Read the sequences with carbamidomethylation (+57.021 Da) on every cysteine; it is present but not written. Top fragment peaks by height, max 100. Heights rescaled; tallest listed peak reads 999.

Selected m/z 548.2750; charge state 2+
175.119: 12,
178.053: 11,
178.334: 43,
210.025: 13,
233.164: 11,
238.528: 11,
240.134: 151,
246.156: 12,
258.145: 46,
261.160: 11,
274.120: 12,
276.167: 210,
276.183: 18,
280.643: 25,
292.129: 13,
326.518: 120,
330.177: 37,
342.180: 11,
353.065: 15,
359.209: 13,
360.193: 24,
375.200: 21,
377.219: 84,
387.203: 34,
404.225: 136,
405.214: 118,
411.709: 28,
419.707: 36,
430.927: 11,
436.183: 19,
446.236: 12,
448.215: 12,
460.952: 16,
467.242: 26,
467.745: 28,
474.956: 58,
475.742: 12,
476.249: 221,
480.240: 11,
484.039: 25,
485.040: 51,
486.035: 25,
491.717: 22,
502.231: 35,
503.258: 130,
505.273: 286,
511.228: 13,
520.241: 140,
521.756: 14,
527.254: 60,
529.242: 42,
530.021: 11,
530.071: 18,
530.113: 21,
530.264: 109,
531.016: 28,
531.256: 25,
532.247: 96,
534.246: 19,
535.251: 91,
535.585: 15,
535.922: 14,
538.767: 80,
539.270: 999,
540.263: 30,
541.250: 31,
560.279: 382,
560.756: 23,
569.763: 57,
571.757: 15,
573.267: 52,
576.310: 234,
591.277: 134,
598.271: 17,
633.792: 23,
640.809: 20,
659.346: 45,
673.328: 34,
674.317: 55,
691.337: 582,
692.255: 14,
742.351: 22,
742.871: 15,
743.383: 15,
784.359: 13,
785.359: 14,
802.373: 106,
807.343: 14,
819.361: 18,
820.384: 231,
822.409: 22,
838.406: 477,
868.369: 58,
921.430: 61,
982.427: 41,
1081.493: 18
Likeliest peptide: GSLFDATQTR
Confidence in the match: 0.99
Calculated mass: 1094.5356 Da | Error: -0.2 ppm | Share of listed intensity explained: 66% | Neutral mass: 1094.535 Da | Peptide ends: one end was not made by the enzyme | Order not shown by the fragments: G1-S2
Peak identities: 175.12 -> y1 +R | 276.17 -> y2 +T | 404.23 -> y3 +Q | 505.27 -> y4 +T | 576.31 -> y5 +A | 691.34 -> y6 +D | 838.41 -> y7 +F | 419.71 -> y7 2+ | 476.25 -> y8 2+ +L | 258.15 -> b3 +GSL | 405.21 -> b4 +F | 520.24 -> b5 +D | 591.28 -> b6 +A | 820.38 -> b8 +TQ | 921.43 -> b9 +T | 673.33 -> y6-H2O | 467.24 -> y8-H2O 2+ | 240.13 -> b3-H2O | 387.20 -> b4-H2O | 502.23 -> b5-H2O | 573.27 -> b6-H2O | 674.32 -> b7-H2O | 802.37 -> b8-H2O | 377.22 -> a4 | 539.27 -> parent-H2O 2+ | 233.16 -> internal LF-CO | 261.16 -> internal LF | 467.75 -> y8-H2O 2+ 13C

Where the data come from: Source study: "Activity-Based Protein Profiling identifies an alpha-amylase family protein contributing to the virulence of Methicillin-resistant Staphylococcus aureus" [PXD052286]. Sample source (organism): Staphylococcus aureus. Conditions of this sample: strain: USA300 JE2; material: cells; medium: tryptic soy agar with 100 mM MgCl2; time: 24 h growth; extract: streptavidin enrichment of probe-labelled proteins. Digestion: trypsin. Measured on LTQ Orbitrap (CID).